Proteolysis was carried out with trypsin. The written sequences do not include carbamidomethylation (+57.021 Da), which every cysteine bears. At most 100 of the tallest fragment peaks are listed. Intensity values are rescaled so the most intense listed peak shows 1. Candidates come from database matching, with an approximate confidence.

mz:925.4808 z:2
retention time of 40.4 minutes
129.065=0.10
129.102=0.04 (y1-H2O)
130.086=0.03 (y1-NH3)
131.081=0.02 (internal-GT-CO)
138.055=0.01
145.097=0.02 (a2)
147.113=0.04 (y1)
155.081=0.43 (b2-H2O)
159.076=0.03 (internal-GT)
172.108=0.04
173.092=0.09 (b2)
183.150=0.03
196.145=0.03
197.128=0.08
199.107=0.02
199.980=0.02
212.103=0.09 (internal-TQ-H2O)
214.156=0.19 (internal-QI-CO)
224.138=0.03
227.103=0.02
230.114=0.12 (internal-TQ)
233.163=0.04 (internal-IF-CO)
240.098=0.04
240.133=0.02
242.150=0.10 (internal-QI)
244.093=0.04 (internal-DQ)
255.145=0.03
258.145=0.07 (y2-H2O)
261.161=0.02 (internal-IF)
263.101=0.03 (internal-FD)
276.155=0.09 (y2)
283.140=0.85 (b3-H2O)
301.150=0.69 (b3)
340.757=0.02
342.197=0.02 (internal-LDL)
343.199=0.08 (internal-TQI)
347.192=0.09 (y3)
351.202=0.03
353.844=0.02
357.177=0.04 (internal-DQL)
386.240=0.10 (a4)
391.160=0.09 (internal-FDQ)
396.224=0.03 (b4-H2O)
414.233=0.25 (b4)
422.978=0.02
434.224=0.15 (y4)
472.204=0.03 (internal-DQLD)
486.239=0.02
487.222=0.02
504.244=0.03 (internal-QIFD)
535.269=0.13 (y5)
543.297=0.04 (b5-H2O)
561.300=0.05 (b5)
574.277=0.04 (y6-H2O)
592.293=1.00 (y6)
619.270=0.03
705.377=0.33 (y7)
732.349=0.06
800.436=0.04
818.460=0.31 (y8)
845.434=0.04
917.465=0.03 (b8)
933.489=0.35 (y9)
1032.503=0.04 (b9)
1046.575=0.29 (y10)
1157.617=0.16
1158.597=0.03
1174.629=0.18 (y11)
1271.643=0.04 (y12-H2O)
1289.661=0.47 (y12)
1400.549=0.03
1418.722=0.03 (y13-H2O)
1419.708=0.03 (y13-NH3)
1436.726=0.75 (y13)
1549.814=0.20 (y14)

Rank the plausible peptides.
ATQIFDQLDLIGTSAEK - firm, 99%

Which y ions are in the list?
y1, y2, y3, y4, y5, y6, y7, y8, y9, y10, y11, y12, y13 and y14.

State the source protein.
Chemotaxis protein (HK440_01740, A0AAE7ASB1, Helicobacter pylori), residues 88 to 104; number of other genes with the same peptide: 1.

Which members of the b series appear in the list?
b2, b3, b4, b5, b8 and b9.